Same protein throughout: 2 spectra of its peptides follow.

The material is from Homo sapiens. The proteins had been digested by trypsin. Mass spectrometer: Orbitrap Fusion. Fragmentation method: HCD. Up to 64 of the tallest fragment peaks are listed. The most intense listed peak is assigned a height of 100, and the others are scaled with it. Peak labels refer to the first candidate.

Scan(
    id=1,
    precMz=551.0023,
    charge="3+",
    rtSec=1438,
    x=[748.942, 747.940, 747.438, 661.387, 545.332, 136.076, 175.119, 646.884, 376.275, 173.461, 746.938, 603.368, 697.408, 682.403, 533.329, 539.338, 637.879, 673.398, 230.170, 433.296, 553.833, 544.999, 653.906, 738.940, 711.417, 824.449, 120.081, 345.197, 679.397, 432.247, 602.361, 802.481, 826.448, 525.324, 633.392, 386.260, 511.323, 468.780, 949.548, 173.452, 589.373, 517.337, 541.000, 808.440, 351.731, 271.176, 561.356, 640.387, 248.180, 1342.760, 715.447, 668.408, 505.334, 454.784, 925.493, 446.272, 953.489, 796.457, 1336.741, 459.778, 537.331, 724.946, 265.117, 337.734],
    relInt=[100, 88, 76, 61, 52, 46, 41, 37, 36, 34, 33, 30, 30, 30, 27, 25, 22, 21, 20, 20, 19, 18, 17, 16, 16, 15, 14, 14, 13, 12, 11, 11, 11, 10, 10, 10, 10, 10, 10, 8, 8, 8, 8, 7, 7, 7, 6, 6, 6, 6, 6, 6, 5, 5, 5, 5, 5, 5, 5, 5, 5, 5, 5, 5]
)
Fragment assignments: 120.081 is F immonium, 175.119 is y1, 230.170 is intact tag, 271.176 is y2-17, 345.197 is b1, 351.731 is b2^2+, 446.272 is y4, 459.778 is b4-18^2+, 468.780 is b4^2+, 525.324 is b5^2+, 544.999 is p-18^3+, 553.833 is b6^2+, 602.361 is y6, 603.368 is b7^2+, 637.879 is b8-18^2+, 646.884 is b8^2+, 653.906 is y10^2+, 673.398 is b9-18^2+, 682.403 is b9^2+, 715.447 is y7, 738.940 is b10^2+, 802.481 is y8, 949.548 is y9
First choice: [TMT6plex]-DK[TMT6plex]FSLGVSAIR
Chance of being right: 0.99
Alternatives: none found

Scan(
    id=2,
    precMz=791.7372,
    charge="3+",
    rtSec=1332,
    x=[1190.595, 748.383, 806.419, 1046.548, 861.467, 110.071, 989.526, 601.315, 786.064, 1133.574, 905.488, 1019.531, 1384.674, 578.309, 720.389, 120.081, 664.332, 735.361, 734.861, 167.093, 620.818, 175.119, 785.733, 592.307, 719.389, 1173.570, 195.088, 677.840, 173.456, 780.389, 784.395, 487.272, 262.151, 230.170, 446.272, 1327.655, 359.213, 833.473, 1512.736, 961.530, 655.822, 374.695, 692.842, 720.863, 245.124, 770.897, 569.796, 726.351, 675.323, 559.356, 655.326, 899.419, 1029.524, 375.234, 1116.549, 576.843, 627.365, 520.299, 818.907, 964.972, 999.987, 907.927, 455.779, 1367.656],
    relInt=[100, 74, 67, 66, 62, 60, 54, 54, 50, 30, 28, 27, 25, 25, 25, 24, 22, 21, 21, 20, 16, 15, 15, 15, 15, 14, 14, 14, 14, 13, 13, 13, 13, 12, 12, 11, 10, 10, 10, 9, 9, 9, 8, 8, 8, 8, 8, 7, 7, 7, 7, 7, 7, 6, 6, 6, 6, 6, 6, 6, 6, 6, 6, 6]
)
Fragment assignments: 110.071 is H immonium, 120.081 is F immonium, 167.093 is int GH-28, 175.119 is y1, 195.088 is int GH, 230.170 is intact tag, 245.124 is y2-17, 262.151 is y2, 359.213 is b1, 375.234 is y3, 446.272 is y4, 487.272 is b2, 559.356 is y5, 592.307 is b8^2+, 601.315 is b3, 620.818 is b9^2+, 655.326 is y12-18^2+, 655.822 is y12-17^2+, 664.332 is y12^2+, 677.840 is b10^2+, 692.842 is y13^2+, 719.389 is y6, 720.389 is a4, 726.351 is b11-17^2+, 734.861 is b11^2+, 735.361 is b11^2+ isotope, 748.383 is b4, 784.395 is b12^2+, 785.733 is p-18^3+, 786.064 is p-17^3+, 806.419 is y7, 818.907 is b13-18^2+, 833.473 is a5, 861.467 is b5, 899.419 is b14-17^2+, 905.488 is y8, 907.927 is b14^2+, 961.530 is a6, 989.526 is b6, 999.987 is b16^2+, 1019.531 is y9, 1029.524 is b7-17, 1046.548 is b7, 1116.549 is y10-17, 1133.574 is y10, 1173.570 is y11-17, 1190.595 is y11, 1327.655 is y12, 1367.656 is y13-17, 1384.674 is y13, 1512.736 is y14
First choice: [TMT6plex]-EQNFLQGHGNNVSC[Carbamidomethyl]LAISR
Chance of being right: 0.99
Alternatives: none found

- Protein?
  Cilia- and flagella-associated protein 52 (CFAP52, Q8N1V2).

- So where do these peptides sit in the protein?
  EQNFLQGHGNNVSCLAISR (56-74), DKFSLGVSAIR (247-257).

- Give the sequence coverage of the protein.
  30 of 620 residues covered (5%).